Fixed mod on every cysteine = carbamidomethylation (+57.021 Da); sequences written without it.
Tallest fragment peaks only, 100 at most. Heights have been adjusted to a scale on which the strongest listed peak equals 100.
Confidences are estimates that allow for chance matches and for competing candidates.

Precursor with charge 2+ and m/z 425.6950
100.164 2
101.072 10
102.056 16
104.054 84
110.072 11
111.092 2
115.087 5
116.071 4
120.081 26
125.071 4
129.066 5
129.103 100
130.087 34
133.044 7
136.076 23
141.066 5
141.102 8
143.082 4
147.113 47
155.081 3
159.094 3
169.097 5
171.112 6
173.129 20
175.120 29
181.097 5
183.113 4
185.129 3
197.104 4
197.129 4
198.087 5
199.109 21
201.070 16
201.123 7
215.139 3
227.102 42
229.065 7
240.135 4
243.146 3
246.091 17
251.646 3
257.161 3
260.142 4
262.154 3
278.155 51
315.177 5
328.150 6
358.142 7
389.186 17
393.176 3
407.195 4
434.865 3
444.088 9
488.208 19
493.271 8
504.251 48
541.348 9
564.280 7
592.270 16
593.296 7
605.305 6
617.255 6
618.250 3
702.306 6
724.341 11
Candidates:
1. MNTPEMK | 99%
Monoisotopic mass: 849.3725 Da
Mass error: +3.5 ppm
Share of listed intensity explained: 52%
Bonds covered: 5 of 6
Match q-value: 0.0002
Measured neutral mass: 849.375 Da
Residues the ladder does not order: M1-N2
Peak identities:
102.06 → imm E
104.05 → imm M
129.10 → y_1-H2O
130.09 → y_1-NH3
147.11 → y_1
229.07 → b_2-NH3
246.09 → b_2
260.14 → y_2-H2O
278.16 → y_2
328.15 → internal TPE
358.14 → internal PEM
389.19 → y_3-H2O
407.20 → y_3
504.25 → y_4
605.31 → y_5
702.31 → y_6-NH3

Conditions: Sample details: material: cell pellet. Proteins were cut into peptides with trypsin. Acquisition was done on Q Exactive.